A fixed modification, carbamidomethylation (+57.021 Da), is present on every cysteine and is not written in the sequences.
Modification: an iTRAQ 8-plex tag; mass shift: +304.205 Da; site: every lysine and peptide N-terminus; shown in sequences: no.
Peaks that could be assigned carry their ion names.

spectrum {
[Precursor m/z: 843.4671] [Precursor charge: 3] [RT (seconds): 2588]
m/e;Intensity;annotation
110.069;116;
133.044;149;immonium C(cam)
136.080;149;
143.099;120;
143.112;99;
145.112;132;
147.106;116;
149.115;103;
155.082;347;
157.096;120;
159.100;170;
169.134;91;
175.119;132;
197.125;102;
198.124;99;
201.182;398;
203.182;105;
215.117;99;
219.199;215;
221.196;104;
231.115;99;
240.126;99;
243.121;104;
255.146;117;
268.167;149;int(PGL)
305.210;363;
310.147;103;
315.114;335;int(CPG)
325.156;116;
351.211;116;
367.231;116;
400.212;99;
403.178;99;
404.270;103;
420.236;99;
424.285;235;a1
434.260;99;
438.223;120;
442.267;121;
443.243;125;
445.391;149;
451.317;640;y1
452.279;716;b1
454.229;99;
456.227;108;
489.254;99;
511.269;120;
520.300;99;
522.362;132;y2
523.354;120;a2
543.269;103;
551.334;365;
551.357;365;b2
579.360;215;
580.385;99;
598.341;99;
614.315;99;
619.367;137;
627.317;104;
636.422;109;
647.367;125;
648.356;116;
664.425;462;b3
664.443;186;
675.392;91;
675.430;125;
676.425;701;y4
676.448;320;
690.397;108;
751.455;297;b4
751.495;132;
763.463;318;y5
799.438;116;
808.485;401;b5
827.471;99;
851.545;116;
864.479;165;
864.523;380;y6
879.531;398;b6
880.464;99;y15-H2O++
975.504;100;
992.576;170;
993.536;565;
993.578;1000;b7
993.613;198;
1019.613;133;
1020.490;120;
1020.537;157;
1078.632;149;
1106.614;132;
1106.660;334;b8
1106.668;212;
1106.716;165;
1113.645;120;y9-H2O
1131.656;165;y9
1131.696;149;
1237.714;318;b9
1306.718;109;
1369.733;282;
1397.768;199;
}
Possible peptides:
1) FVLSGANIMCPGLTSPGAK (99%)
PTMs: only the fixed ones | Calculated mass: 2527.3752 Da | Mass error: +1.7 ppm | Matched intensity: 41% | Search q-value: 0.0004 | Protein: Malignant T-cell-amplified sequence (MCTS1, A0ABI7XMZ8) | Observed mass: 2527.379 Da | Stretches of unproven order: P11-L13, P16-G17

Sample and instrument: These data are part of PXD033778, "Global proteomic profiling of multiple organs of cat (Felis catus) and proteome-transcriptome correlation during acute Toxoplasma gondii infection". Source species: Felis catus. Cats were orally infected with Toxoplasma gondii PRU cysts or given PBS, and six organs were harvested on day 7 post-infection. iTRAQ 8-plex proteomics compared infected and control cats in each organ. Conditions of this sample: time: 7 days post-infection. The enzyme used for digestion was trypsin. Acquired on TripleTOF 5600.